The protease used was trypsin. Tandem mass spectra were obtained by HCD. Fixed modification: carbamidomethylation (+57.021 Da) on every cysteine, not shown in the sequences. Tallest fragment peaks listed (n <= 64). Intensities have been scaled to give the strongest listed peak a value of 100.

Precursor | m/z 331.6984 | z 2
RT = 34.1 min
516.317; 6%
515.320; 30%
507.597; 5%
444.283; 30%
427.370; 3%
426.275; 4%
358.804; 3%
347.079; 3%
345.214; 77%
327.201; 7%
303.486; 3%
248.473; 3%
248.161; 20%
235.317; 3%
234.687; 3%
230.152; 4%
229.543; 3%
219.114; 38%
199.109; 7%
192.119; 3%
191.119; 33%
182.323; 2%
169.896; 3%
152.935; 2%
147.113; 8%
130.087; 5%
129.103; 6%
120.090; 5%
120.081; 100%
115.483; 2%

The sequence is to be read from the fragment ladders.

Taking the precursor at m/z 331.6984 with its charge of 2+, we get a neutral mass of 661.382 Da.

The y-ion series, read from the C-terminus, with a start of 19.018 (water plus a proton):
y1 147.113: +128.095 = K
y2 248.161: +101.048 = T
y3 345.214: +97.053 = P
y4 444.283: +99.069 = V
y5 515.320: +71.037 = A
Last y -> MH+ (whole peptide): 147.07 = F

So the match is FAVPTK, and its mass works out to 661.380 Da.

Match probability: 99%
Annotated peaks: 120.081: immonium F, 345.214: y3, 219.114: b2, 191.119: a2, 515.320: y5, 444.283: y4, 248.161: y2, 147.113: y1, 327.201: y3-H2O, 199.109: PT internal, 129.103: y1-H2O, 130.087: y1-NH3, 426.275: y4-H2O, 230.152: y2-H2O